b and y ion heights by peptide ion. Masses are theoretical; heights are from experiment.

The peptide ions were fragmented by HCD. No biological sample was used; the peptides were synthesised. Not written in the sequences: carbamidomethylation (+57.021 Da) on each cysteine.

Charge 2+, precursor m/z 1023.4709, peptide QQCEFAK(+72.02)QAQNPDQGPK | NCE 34
```
• 147.11 33 y1
• 244.17 172 y2
• 257.12 172 b2
• 301.19 310 y3
• 429.25 428 y4
• 544.27 74 y5
• 641.33 999 y6
• 755.37 394 y7
• 883.43 194 y8
• 954.46 570 y9
• 1082.52 334 y10
• 1282.64 368 y11
• 1353.68 279 y12
• 1500.74 122 y13
```

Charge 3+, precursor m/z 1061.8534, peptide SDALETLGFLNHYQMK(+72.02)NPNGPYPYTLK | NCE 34
```
• 147.11 500 y1
• 203.07 276 b2
• 260.20 164 y2
• 274.10 999 b3
• 361.24 112 y3
• 387.19 194 b4
• 516.23 128 b5
• 621.36 648 y5
• 938.50 300 y8
• 1149.59 584 y10
• 1263.64 176 y11
```

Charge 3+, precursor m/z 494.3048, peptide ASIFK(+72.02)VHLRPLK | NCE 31
```
• 147.11 903 y1
• 159.08 726 b2
• 260.20 195 y2
• 357.25 42 y3
• 431.78 16 y7^2
• 484.78 697 b8^2
• 513.35 74 y4
• 531.84 370 y8^2
• 562.83 48 b9^2
• 605.38 999 y9^2
• 626.43 284 y5
• 661.92 825 y10^2
• 705.43 220 y11^2
• 718.41 35 b6
• 763.49 566 y6
• 855.47 244 b7
• 862.56 289 y7
• 1062.68 113 y8
```

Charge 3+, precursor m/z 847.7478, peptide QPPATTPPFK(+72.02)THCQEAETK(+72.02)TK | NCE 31
```
• 147.11 477 y1
• 226.12 711 b2
• 248.16 714 y2
• 394.21 46 b4
• 448.28 211 y3
• 549.32 897 y4
• 596.30 50 b6
• 678.37 148 y5
• 693.36 36 b7
• 702.82 86 y11^2
• 749.40 496 y6
• 832.40 77 b14^2
• 876.42 999 y13^2
• 878.45 361 y7
• 973.47 62 y15^2
• 1023.99 65 y16^2
• 1074.52 77 y17^2
• 1158.56 152 y19^2
• 1198.07 289 b20^2
• 1207.09 26 y20^2
• 1303.59 28 y10
```

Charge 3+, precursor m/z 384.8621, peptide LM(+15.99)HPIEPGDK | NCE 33
```
• 147.11 237 y1
• 208.61 108 y4^2
• 261.13 18 b2
• 262.14 222 y2
• 319.16 354 y3
• 369.19 23 b6^2
• 378.20 41 y7^2
• 398.19 179 b3
• 416.21 999 y4
• 446.73 24 y8^2
• 495.24 45 b4
• 520.25 29 y9^2
• 545.26 98 y5
• 608.32 59 b5
• 658.34 56 y6
• 737.37 49 b6
• 755.39 247 y7
```

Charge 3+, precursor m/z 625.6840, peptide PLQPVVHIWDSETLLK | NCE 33
```
• 147.11 640 y1
• 187.14 62 y3^2
• 211.14 783 b2
• 260.20 503 y2
• 339.20 802 b3
• 373.28 117 y3
• 386.23 261 b7^2
• 436.26 30 b4
• 474.33 161 y4
• 535.32 96 b5
• 593.32 29 b10^2
• 603.37 44 y5
• 621.33 304 y10^2
• 634.39 288 b6
• 670.86 163 y11^2
• 690.40 237 y6
• 701.36 34 b12^2
• 720.40 55 y12^2
• 768.92 759 y13^2
• 771.45 199 b7
• 805.43 320 y7
• 884.54 49 b8
• 889.50 43 y15^2
• 991.51 999 y8
• 1104.59 490 y9
• 1241.65 351 y10
• 1340.72 157 y11
• 1439.79 38 y12
• 1502.76 50 b13
• 1536.84 135 y13
```

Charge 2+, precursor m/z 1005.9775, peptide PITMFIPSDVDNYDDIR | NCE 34
```
• 175.12 124 y1
• 211.14 131 b2
• 288.20 450 y2
• 312.19 308 b3
• 403.23 79 y3
• 443.23 152 b4
• 518.26 20 y4
• 590.30 187 b5
• 654.79 26 y11^2
• 703.38 23 b6
• 795.36 157 y6
• 910.39 40 y7
• 1009.46 141 y8
• 1211.52 31 y10
• 1308.57 999 y11
• 1421.65 102 y12
• 1568.72 71 y13
• 1800.81 40 y15
```

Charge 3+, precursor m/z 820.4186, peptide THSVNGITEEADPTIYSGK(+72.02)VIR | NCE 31
```
• 175.12 215 y1
• 239.11 164 b2
• 288.20 97 y2
• 326.15 74 b3
• 355.19 39 b7^2
• 366.22 29 y6^2
• 387.27 59 y3
• 405.71 18 b8^2
• 425.21 39 b4
• 447.76 45 y7^2
• 470.23 57 b9^2
• 534.75 54 b10^2
• 539.26 65 b5
• 570.27 13 b11^2
• 587.39 21 y4
• 596.28 121 b6
• 603.35 221 y10^2
• 627.78 21 b12^2
• 644.41 334 y5
• 660.86 28 y11^2
• 676.31 14 b13^2
• 709.36 365 b7
• 726.83 17 b14^2
• 731.44 423 y6
• 783.38 24 b15^2
• 810.41 123 b8
• 894.50 999 y7
• 939.45 130 b9
• 1007.59 216 y8
• 1068.50 103 b10
• 1108.64 161 y9
• 1139.53 107 b11
• 1205.69 513 y10
• 1254.56 290 b12
• 1320.72 71 y11
• 1351.61 15 b13
• 1391.75 26 y12
• 1452.66 21 b14
• 1649.84 3 y14
```

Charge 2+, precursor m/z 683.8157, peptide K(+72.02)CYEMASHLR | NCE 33
```
• 175.12 106 y1
• 288.20 67 y2
• 357.69 5 y6^2
• 422.21 4 y7^2
• 425.26 76 y3
• 503.74 14 y8^2
• 512.29 171 y4
• 583.33 238 y5
• 714.37 373 y6
• 843.41 414 y7
• 1006.48 999 y8
```

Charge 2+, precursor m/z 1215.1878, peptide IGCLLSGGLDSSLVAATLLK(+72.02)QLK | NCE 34
```
• 147.11 53 y1
• 171.11 126 b2
• 260.20 108 y2
• 331.14 268 b3
• 388.26 371 y3
• 444.23 160 b4
• 588.37 931 y4
• 701.46 618 y5
• 758.39 63 b8
• 814.54 417 y6
• 915.59 552 y7
• 986.62 614 y8
• 1057.66 999 y9
• 1156.73 484 y10
• 1269.81 232 y11
• 1356.85 233 y12
• 1443.88 400 y13
• 1558.91 458 y14
• 1671.99 151 y15
• 1729.01 179 y16
• 1786.03 402 y17
• 1873.06 493 y18
```

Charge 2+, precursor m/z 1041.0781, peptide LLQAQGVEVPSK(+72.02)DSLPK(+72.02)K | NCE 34
```
• 147.11 133 y1
• 227.18 155 b2
• 347.23 118 y2
• 355.23 250 b3
• 426.27 155 b4
• 444.28 999 y3
• 557.37 104 y4
• 644.40 145 y5
• 759.42 76 y6
• 1143.63 619 y9
• 1242.69 124 y10
• 1371.74 135 y11
• 1470.81 40 y12
• 1527.83 107 y13
```

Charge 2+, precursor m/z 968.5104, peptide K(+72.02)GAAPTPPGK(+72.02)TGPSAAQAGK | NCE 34
```
• 147.11 62 y1
• 204.13 92 y2
• 258.14 228 b2
• 275.17 139 y3
• 329.18 999 b3
• 400.22 297 b4
• 403.23 69 y4
• 474.27 74 y5
• 497.27 30 b5
• 545.30 32 y6
• 598.32 75 b6
• 621.33 67 y13^2
• 669.85 635 y14^2
• 720.38 35 y15^2
• 729.39 77 y8
• 786.41 171 y9
• 804.42 25 y17^2
• 887.46 165 y10
• 1087.57 30 y11
• 1144.60 141 y12
• 1241.65 232 y13
• 1338.70 724 y14
• 1439.75 50 y15
• 1536.80 141 y16
• 1607.84 29 y17
```

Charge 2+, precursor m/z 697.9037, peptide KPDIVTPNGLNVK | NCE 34
```
• 147.11 981 y1
• 226.15 370 b2
• 246.18 220 y2
• 341.18 304 b3
• 360.22 347 y3
• 461.75 225 b9^2
• 530.33 176 y5
• 553.33 276 b5
• 654.38 503 b6
• 741.43 999 y7
• 842.47 746 y8
• 922.50 340 b9
• 941.54 584 y9
• 1035.58 250 b10
• 1054.63 409 y10
• 1149.63 197 b11
• 1169.65 375 y11
• 1266.71 662 y12
```

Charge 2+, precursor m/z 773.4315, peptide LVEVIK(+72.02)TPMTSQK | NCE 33
```
• 147.11 78 y1
• 213.16 564 b2
• 275.17 29 y2
• 342.20 722 b3
• 362.20 161 y3
• 441.27 262 b4
• 463.25 188 y4
• 542.31 80 b9^2
• 553.30 30 y9^2
• 554.35 40 b5
• 594.29 45 y5
• 691.34 999 y6
• 792.39 571 y7
• 855.52 15 b7
• 992.51 601 y8
• 1105.59 495 y9
• 1204.66 202 y10
• 1333.70 154 y11
```